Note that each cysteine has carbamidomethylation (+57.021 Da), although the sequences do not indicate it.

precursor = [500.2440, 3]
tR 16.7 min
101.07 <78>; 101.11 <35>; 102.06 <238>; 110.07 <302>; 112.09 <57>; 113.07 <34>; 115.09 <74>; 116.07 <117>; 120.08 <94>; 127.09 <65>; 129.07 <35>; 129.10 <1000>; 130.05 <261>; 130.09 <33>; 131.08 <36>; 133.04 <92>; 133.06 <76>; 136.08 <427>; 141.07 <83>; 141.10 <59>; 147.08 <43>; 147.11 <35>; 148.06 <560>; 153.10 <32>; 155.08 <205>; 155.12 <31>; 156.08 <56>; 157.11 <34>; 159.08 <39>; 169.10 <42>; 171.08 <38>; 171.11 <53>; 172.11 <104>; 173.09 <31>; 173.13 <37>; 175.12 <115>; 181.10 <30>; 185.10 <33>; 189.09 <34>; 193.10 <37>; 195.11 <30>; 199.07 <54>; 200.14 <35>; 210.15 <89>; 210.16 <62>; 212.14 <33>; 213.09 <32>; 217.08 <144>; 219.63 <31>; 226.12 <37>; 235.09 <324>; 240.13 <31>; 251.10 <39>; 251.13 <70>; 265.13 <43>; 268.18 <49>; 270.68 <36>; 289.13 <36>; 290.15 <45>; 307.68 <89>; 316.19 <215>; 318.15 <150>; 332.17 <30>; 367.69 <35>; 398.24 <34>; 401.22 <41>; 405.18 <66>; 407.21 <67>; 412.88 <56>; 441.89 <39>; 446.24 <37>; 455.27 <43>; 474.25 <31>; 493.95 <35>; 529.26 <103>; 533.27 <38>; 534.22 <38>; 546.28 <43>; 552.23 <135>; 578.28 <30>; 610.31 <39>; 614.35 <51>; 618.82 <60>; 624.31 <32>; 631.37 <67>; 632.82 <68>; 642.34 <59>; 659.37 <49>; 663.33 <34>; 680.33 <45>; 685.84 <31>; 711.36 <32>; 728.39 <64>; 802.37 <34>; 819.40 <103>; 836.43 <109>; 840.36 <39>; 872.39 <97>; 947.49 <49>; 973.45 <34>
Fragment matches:
101.11,a1
102.06,immonium E
112.09,immonium R-NH3
130.05,y1-H2O
133.04,immonium C(cam)
136.08,immonium Y
148.06,y1
217.08,y2-H2O
235.09,y2
265.13,b4-NH3 2+
268.18,b2-NH3
318.15,int PGY
405.18,int PGYS
446.24,int KPGY
474.25,b7 2+
529.26,b4-NH3
534.22,y5-H2O
546.28,b4
552.23,y5
624.31,b10-NH3 2+
631.37,a5
632.82,b10 2+
642.34,b5-NH3
659.37,b5
680.33,y6
802.37,b6-NH3
819.40,b6
840.36,y7
947.49,b7
Potential peptides:
1) KRTCICKPGYSE [99%]
Theoretical neutral mass: 1497.7068 Da | Precursor mass error: +2.2 ppm | Intensity explained: 40% | Cleavages seen: 6 of 11 | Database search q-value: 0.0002 | Residues whose order the peaks leave open: K1-C4, P8-Y10

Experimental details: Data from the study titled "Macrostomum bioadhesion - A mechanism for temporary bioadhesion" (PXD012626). In terms of species, the sample is from Macrostomum lignano. The enzyme used for digestion was Lys-N. Mass spectrometer: Q Exactive. Fragmentation method: HCD.